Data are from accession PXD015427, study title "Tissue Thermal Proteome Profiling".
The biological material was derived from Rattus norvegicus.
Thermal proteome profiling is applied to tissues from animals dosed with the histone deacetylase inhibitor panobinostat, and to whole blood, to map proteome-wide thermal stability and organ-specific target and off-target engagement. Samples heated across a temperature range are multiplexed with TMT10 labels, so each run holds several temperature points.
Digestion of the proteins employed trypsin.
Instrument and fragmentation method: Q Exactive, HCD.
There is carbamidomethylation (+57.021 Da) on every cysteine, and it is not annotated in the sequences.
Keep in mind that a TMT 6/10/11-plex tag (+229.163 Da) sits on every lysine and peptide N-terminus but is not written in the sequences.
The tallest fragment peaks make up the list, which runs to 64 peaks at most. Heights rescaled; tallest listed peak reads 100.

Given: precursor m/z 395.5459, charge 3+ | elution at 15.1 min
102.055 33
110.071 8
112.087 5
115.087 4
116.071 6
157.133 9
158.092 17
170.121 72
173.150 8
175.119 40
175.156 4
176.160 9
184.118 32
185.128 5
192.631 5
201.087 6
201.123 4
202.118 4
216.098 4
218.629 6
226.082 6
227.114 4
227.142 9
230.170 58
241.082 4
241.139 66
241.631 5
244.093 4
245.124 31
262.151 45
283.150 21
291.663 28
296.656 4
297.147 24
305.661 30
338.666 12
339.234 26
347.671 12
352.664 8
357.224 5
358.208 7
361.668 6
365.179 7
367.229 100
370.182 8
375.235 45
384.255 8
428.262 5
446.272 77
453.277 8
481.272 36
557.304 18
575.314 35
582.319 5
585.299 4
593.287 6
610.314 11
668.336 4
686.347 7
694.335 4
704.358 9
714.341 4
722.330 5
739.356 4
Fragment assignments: 102.055 (imm(E)), 110.071 (imm(H)), 112.087 (imm(R-NH3)), 157.133 (int. AL-CO), 158.092 (y1-NH3), 175.119 (y1), 184.118 (b1 2+), 185.128 (int. AL), 201.087 (int. EA), 201.123 (int. LS), 216.098 (int. NE-CO), 226.082 (int. NE-H2O), 230.170 (whole tag), 241.139 (b2 2+), 244.093 (int. NE), 245.124 (y2-NH3), 262.151 (y2), 296.656 (b3-H2O 2+), 297.147 (b3-NH3 2+), 305.661 (b3 2+), 339.234 (a1), 357.224 (y3-H2O), 358.208 (y3-NH3), 361.668 (b4-NH3 2+), 367.229 (b1), 370.182 (b4 2+), 375.235 (y3), 428.262 (y4-H2O), 446.272 (y4), 453.277 (a2), 481.272 (b2), 557.304 (y5-H2O), 575.314 (y5), 582.319 (a3), 593.287 (b3-NH3), 610.314 (b3), 686.347 (y6-H2O), 704.358 (y6), 722.330 (b4-NH3), 739.356 (b4)
Assignment: HNEEALSR, secure, 99%
Modifications: only the fixed ones | Formula: C46[13C]4H82N15[15N]O17 | Precursor mass error: +0.9 ppm | Share of listed intensity explained: 77% | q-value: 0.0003 | Protein match: Early endosome antigen 1 (Eea1, A0A8I6AIN6) | Species: Rattus norvegicus